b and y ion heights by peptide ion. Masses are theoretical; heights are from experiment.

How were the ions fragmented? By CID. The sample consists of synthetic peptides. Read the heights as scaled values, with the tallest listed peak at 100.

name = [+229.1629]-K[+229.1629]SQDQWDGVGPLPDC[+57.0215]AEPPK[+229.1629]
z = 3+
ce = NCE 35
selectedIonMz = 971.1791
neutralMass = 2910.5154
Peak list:
#1 376.276  24 "y_1"
#2 401.763  1 "b_3 2+"
#3 459.276  24 "b_4 2+"
#4 473.328  8 "y_2"
#5 523.306  5 "b_5 2+"
#6 570.381  70 "y_3"
#7 571.789  27 "y_8 2+"
#8 587.428  3 "b_1"
#9 616.345  5 "b_6 2+"
#10 628.331  1 "y_9 2+"
#11 674.460  100 "b_2"
#12 676.858  5 "y_10 2+"
#13 699.424  6 "y_4"
#14 702.370  22 "b_8 2+"
#15 705.368  17 "y_11 2+"
#16 751.904  40 "b_9 2+"
#17 754.903  2 "y_12 2+"
#18 770.461  5 "y_5"
#19 780.415  32 "b_10 2+"
#20 783.413  7 "y_13 2+"
#21 802.519  2 "b_3"
#22 828.941  13 "b_11 2+"
#23 840.927  3 "y_14 2+"
#24 885.483  76 "b_12 2+"
#25 917.546  12 "b_4"
#26 930.492  18 "y_6"
#27 934.009  2 "b_13 2+"
#28 991.523  22 "b_14 2+"
#29 997.996  1 "y_16 2+"
#30 1045.519  6 "y_7"
#31 1071.538  6 "b_15 2+"
#32 1107.057  10 "b_16 2+"
#33 1142.571  48 "y_8"
#34 1163.055  5 "y_19 2+"
#35 1171.578  54 "b_17 2+"
#36 1220.104  2 "b_18 2+"
#37 1231.684  4 "b_6"
#38 1255.655  2 "y_9"
#39 1346.710  16 "b_7"
#40 1352.708  6 "y_10"
#41 1403.732  3 "b_8"
#42 1409.730  11 "y_11"
#43 1502.800  20 "b_9"
#44 1559.822  6 "b_10"
#45 1565.819  11 "y_13"
#46 1769.959  6 "b_12"

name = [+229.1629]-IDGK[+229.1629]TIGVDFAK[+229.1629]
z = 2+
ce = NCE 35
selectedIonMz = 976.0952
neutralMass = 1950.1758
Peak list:
#1 343.254  2 "b_1"
#2 376.276  14 "y_1"
#3 447.313  4 "y_2"
#4 458.281  18 "b_2"
#5 515.303  1 "b_3"
#6 540.319  1 "y_8 2+"
#7 543.850  2 "b_6 2+"
#8 572.361  2 "b_7 2+"
#9 594.381  55 "y_3"
#10 679.408  13 "b_9 2+"
#11 709.408  10 "y_4"
#12 718.948  2 "y_9 2+"
#13 747.458  100 "y_10 2+"
#14 752.942  3 "b_10 2+"
#15 788.461  5 "b_11 2+"
#16 804.972  6 "y_11 2+"
#17 808.477  4 "y_5"
#18 865.498  18 "y_6"
#19 872.561  12 "b_4"
#20 1079.630  10 "y_8"
#21 1086.692  10 "b_6"
#22 1143.714  5 "b_7"
#23 1242.782  7 "b_8"
#24 1357.809  47 "b_9"
#25 1436.888  1 "y_9"
#26 1493.909  15 "y_10"
#27 1504.878  3 "b_10"
#28 1575.915  5 "b_11"
#29 1608.936  4 "y_11"

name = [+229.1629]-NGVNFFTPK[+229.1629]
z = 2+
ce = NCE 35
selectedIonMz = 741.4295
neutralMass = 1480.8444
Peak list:
#1 344.213  10 "b_1"
#2 376.276  32 "y_1"
#3 401.235  14 "b_2"
#4 473.328  100 "y_2"
#5 491.782  1 "y_6 2+"
#6 500.303  21 "b_3"
#7 541.316  1 "y_7 2+"
#8 569.827  1 "y_8 2+"
#9 574.376  17 "y_3"
#10 614.346  23 "b_4"
#11 721.445  23 "y_4"
#12 761.414  19 "b_5"
#13 868.513  13 "y_5"
#14 908.483  27 "b_6"
#15 982.556  30 "y_6"
#16 1009.530  55 "b_7"
#17 1081.624  3 "y_7"
#18 1106.583  3 "b_8"
#19 1138.646  11 "y_8"

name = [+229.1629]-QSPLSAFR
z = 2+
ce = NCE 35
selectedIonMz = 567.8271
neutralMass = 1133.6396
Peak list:
#1 175.119  17 "y_1"
#2 322.187  5 "y_2"
#3 345.700  3 "y_6 2+"
#4 358.229  61 "b_1"
#5 393.224  7 "y_3"
#6 445.261  57 "b_2"
#7 480.257  10 "y_4"
#8 542.314  2 "b_3"
#9 593.341  3 "y_5"
#10 655.398  38 "b_4"
#11 690.393  69 "y_6"
#12 742.430  45 "b_5"
#13 777.425  100 "y_7"
#14 813.467  82 "b_6"
#15 960.535  55 "b_7"

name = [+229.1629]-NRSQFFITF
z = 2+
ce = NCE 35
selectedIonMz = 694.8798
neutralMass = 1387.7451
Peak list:
#1 267.134  10 "y_2"
#2 344.213  3 "b_1"
#3 358.206  3 "b_4 2+"
#4 380.218  1 "y_3"
#5 431.740  11 "b_5 2+"
#6 500.314  3 "b_2"
#7 505.274  88 "b_6 2+"
#8 523.277  1 "y_8 2+"
#9 527.286  1 "y_4"
#10 561.817  95 "b_7 2+"
#11 587.346  3 "b_3"
#12 612.340  100 "b_8 2+"
#13 674.355  1 "y_5"
#14 715.405  5 "b_4"
#15 862.473  8 "b_5"
#16 1009.542  23 "b_6"
#17 1045.547  3 "y_8"
#18 1122.626  26 "b_7"
#19 1223.673  2 "b_8"

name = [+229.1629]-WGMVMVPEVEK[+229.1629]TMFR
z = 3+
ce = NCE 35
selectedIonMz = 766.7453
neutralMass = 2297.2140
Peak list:
#1 227.118  1 "y_3 2+"
#2 322.187  2 "y_2"
#3 416.250  13 "b_1"
#4 453.228  3 "y_3"
#5 456.270  35 "y_5 2+"
#6 473.271  14 "b_2"
#7 520.792  5 "y_6 2+"
#8 554.276  8 "y_4"
#9 570.326  67 "y_7 2+"
#10 604.311  24 "b_3"
#11 634.847  5 "y_8 2+"
#12 683.374  100 "y_9 2+"
#13 703.380  49 "b_4"
#14 732.908  21 "y_10 2+"
#15 798.428  21 "y_11 2+"
#16 834.420  58 "b_5"
#17 847.962  23 "y_12 2+"
#18 872.980  6 "b_11 2+"
#19 911.533  7 "y_5"
#20 913.482  13 "y_13 2+"
#21 923.504  10 "b_12 2+"
#22 933.489  50 "b_6"
#23 941.993  48 "y_14 2+"
#24 989.024  19 "b_13 2+"
#25 1040.576  9 "y_6"
#26 1062.558  54 "b_14 2+"
#27 1139.644  3 "y_7"
#28 1159.584  13 "b_8"
#29 1258.653  1 "b_9"
#30 1268.687  4 "y_8"
#31 1365.740  52 "y_9"
#32 1387.695  5 "b_10"
#33 1464.808  5 "y_10"
#34 1595.849  3 "y_11"

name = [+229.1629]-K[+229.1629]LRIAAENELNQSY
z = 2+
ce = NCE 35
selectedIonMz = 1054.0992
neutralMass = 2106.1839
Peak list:
#1 511.215  2 "y_4"
#2 587.428  9 "b_1"
#3 620.911  16 "b_7 2+"
#4 677.932  21 "b_8 2+"
#5 700.512  5 "b_2"
#6 704.347  1 "y_12 2+"
#7 742.453  52 "b_9 2+"
#8 760.889  2 "y_13 2+"
#9 798.995  33 "b_10 2+"
#10 856.613  92 "b_3"
#11 867.384  3 "y_7"
#12 920.046  100 "b_12 2+"
#13 963.562  52 "b_13 2+"
#14 969.697  5 "b_4"
#15 996.427  2 "y_8"
#16 1040.734  5 "b_5"
#17 1111.772  6 "b_6"
#18 1240.814  18 "b_7"
#19 1354.857  5 "b_8"
#20 1407.686  3 "y_12"
#21 1483.900  9 "b_9"
#22 1520.770  6 "y_13"
#23 1596.984  9 "b_10"
#24 1711.027  5 "b_11"

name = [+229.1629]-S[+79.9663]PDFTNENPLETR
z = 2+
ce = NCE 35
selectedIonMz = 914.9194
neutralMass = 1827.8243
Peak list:
#1 276.167  8 "y_2"
#2 397.169  35 "b_1"
#3 518.293  1 "y_4"
#4 537.265  2 "y_9 2+"
#5 609.248  45 "b_3"
#6 610.799  2 "y_10 2+"
#7 615.346  23 "y_5"
#8 668.312  2 "y_11 2+"
#9 716.839  5 "y_12 2+"
#10 729.389  37 "y_6"
#11 756.317  14 "b_4"
#12 857.364  100 "b_5"
#13 858.432  30 "y_7"
#14 971.407  6 "b_6"
#15 972.474  10 "y_8"
#16 1073.522  17 "y_9"
#17 1100.450  14 "b_7"
#18 1214.493  17 "b_8"
#19 1220.591  78 "y_10"
#20 1311.546  3 "b_9"
#21 1335.618  2 "y_11"
#22 1424.630  3 "b_10"
#23 1432.670  80 "y_12"
#24 1553.672  5 "b_11"
#25 1654.720  4 "b_12"

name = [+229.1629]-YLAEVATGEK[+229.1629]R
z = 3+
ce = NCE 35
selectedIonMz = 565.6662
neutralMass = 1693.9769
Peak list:
#1 175.119  5 "y_1"
#2 266.692  48 "y_2 2+"
#3 331.213  2 "y_3 2+"
#4 359.724  4 "y_4 2+"
#5 393.234  13 "b_1"
#6 410.248  6 "y_5 2+"
#7 445.766  9 "y_6 2+"
#8 495.301  100 "y_7 2+"
#9 506.318  10 "b_2"
#10 532.377  7 "y_2"
#11 577.355  10 "b_3"
#12 595.341  12 "y_9 2+"
#13 651.883  44 "y_10 2+"
#14 661.419  2 "y_3"
#15 706.397  57 "b_4"
#16 718.441  3 "y_4"
#17 760.940  35 "b_10 2+"
#18 805.466  15 "b_5"
#19 819.489  4 "y_5"
#20 876.503  11 "b_6"
#21 890.526  4 "y_6"
#22 977.551  2 "b_7"
#23 989.594  1 "y_7"
#24 1034.572  1 "b_8"
#25 1163.615  11 "b_9"

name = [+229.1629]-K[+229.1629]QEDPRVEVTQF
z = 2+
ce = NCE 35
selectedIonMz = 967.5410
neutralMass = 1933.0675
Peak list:
#1 587.428  5 "b_1"
#2 715.487  3 "b_2"
#3 720.914  1 "b_8 2+"
#4 844.529  5 "b_3"
#5 885.002  3 "b_11 2+"
#6 959.556  53 "b_4"
#7 975.526  100 "y_8"